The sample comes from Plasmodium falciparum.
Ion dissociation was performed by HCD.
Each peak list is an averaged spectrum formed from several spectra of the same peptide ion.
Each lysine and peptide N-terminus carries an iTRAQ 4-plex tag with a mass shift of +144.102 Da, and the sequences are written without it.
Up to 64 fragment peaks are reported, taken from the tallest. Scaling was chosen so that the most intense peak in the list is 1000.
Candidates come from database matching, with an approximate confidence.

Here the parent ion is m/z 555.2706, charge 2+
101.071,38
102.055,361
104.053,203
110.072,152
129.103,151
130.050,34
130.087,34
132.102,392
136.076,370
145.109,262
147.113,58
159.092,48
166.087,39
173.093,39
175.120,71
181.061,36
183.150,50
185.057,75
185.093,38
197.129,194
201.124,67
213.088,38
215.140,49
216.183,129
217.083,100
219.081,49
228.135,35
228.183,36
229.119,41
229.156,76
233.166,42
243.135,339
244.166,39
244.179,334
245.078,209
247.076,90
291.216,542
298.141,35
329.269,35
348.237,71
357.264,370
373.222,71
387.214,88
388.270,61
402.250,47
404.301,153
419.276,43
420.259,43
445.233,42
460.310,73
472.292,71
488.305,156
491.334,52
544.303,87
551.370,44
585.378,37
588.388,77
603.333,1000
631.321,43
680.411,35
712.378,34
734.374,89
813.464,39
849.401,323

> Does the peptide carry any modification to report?
None.

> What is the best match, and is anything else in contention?
VIMDMDEL
Conf.: 99%

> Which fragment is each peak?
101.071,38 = ?
102.055,361 = E immonium
104.053,203 = M immonium
110.072,152 = ?
129.103,151 = ?
130.050,34 = ?
130.087,34 = ?
132.102,392 = y1
136.076,370 = ?
145.109,262 = cleaved tag
147.113,58 = ?
159.092,48 = ?
166.087,39 = ?
173.093,39 = ?
175.120,71 = ?
181.061,36 = ?
183.150,50 = ?
185.057,75 = ?
185.093,38 = ?
197.129,194 = ?
201.124,67 = ?
213.088,38 = ?
215.140,49 = ?
216.183,129 = a1
217.083,100 = internal DE-CO
219.081,49 = internal MD-CO
228.135,35 = ?
228.183,36 = ?
229.119,41 = ?
229.156,76 = ?
233.166,42 = ?
243.135,339 = y2-H2O
244.166,39 = ?
244.179,334 = b1
245.078,209 = internal DE
247.076,90 = internal MD
291.216,542 = ?
298.141,35 = ?
329.269,35 = a2
348.237,71 = ?
357.264,370 = b2
373.222,71 = ?
387.214,88 = ?
388.270,61 = ?
402.250,47 = ?
404.301,153 = ?
419.276,43 = ?
420.259,43 = ?
445.233,42 = ?
460.310,73 = a3
472.292,71 = ?
488.305,156 = b3
491.334,52 = ?
544.303,87 = ?
551.370,44 = ?
585.378,37 = ?
588.388,77 = ?
603.333,1000 = b4
631.321,43 = ?
680.411,35 = ?
712.378,34 = ?
734.374,89 = b5
813.464,39 = ?
849.401,323 = b6

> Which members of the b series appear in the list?
b1, b2, b3, b4, b5 and b6.

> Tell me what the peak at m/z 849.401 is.
m/z 849.401, ion b6, the first 6 residues (VIMDMD), charge 1+.

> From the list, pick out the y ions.
y1.